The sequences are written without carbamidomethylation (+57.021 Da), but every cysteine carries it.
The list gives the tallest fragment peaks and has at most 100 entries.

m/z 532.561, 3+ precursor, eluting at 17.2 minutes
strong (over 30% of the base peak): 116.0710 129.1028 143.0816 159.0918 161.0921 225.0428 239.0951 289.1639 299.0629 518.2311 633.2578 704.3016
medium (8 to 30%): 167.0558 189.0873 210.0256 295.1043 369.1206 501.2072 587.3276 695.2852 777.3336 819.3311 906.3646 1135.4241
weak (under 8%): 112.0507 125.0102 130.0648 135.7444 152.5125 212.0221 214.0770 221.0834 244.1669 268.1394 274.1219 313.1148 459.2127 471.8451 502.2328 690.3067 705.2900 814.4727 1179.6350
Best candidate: STGSKNDSWDNN[+0.9840]NR
Confidence: 0.90
Alternative assignments: STGSKNDSWDNNN[+0.9840]R (confidence 0.05); STGSKNDSWDN[+0.9840]NNR (confidence 0.05)
Mods: deamidation on N12; Elemental formula: C62H94N22O28; Share of listed intensity explained: 44%; Bond coverage: 7 of 13; Stretches of unproven order: S1-T2, G3-K5, N6-D7, N11-N12, N13-R14
Fragment matches, assuming the first: Imm-W 159.0918; a(2) 161.0921; b(2) 189.0873; y(2) 289.1639; y(4)-17 501.2072; y(4) 518.2311; y(5) 633.2578; b(7) 690.3067; y(12)-18^2 695.2852; y(12)^2 704.3016; b(8) 777.3336; y(6) 819.3311; y(7) 906.3646; y(9) 1135.4241

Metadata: Derived from Homo sapiens. Sample details: strain: HEK293T; medium: DMEM with 10% fetal calf serum and 2 mM glutamine; method: Q Exactive, HCD, label-free. The digest was prepared with trypsin. For these spectra the fragmentation method was HCD.